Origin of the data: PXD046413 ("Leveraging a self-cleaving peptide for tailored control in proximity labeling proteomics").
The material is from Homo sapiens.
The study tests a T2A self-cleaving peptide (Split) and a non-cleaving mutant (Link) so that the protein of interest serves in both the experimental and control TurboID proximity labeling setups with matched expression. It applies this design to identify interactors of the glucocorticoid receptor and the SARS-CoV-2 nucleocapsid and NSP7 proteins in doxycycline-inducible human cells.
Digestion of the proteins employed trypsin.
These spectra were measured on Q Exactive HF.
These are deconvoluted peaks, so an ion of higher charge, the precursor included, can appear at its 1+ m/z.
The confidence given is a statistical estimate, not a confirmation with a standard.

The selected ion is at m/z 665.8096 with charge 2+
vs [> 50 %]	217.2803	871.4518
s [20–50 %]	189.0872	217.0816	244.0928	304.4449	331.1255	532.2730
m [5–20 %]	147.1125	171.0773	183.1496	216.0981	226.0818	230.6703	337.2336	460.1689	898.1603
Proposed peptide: SENEPIENEAAK
P(correct): 90%
PTMs: none
Formula: C54H87N15O24
Theoretical neutral mass: 1329.6048 Da
Precursor mass error: -0.1 ppm
Explained intensity: 64%
Bond coverage: 5 of 11
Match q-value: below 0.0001
Taxon: Homo sapiens
Observed mass: 1329.605 Da
Residues the ladder does not order: S1-E2, P5-E7, N8-A11
Ion assignments:
  147.1125 y1
  189.0872 a2
  216.0981 internal EN-CO
  217.0816 b2
  226.0818 internal EN-H2O
  244.0928 internal EN
  331.1255 b3
  460.1689 b4
  532.2730 y5
  871.4518 y8